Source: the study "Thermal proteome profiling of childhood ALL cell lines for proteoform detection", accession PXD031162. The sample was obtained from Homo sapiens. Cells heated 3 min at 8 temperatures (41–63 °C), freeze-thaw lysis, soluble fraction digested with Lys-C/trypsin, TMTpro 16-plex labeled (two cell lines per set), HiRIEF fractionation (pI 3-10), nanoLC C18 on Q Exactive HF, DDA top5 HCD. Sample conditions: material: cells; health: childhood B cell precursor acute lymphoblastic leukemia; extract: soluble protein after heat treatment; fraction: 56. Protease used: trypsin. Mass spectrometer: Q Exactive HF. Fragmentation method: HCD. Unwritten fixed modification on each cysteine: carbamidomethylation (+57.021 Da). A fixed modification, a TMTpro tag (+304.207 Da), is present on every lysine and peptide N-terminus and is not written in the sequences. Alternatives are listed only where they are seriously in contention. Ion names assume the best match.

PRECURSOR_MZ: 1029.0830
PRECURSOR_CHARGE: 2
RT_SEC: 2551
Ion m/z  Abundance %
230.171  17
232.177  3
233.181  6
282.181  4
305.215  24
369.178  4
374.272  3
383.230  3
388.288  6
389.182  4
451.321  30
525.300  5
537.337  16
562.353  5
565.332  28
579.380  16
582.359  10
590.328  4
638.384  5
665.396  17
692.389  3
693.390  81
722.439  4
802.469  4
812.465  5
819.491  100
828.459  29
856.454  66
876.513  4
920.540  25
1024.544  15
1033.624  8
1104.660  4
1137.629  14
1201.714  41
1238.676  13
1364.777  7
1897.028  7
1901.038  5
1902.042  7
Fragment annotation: y1 +K at 451.321, y2 +Q at 579.380, y3 +E(+14.02) at 722.439, y4 +P at 819.491, y5 +T at 920.540, y6 +L at 1033.624, y7 +A at 1104.660, y8 +P at 1201.714, y9 +Y at 1364.777, y11++ +YQ at 828.459, b2 +PY at 565.332, b3 +Q at 693.390, b4 +Y at 856.454, b6 +PA at 1024.544, b7 +L at 1137.629, b8 +T at 1238.676, y2-NH3 at 562.353, y4-NH3 at 802.469, a1 at 374.272, a2 at 537.337, a3 at 665.396, internal-PAL at 282.181, internal-PE(+14.02)Q at 369.178, internal-PALT at 383.230, internal-QYP at 389.182, whole tag at 305.215
Putative peptide: PYQYPALTPE(+14.02)QK (confidence 90%)
Elemental formula: C84[13C]14H151N17[15N]4O26
Calculated monoisotopic mass: 2056.1490 Da
Precursor mass error: +1.2 ppm
Backbone bonds with an ion: 11 of 11
Species: Homo sapiens
Measured neutral mass: 2056.151 Da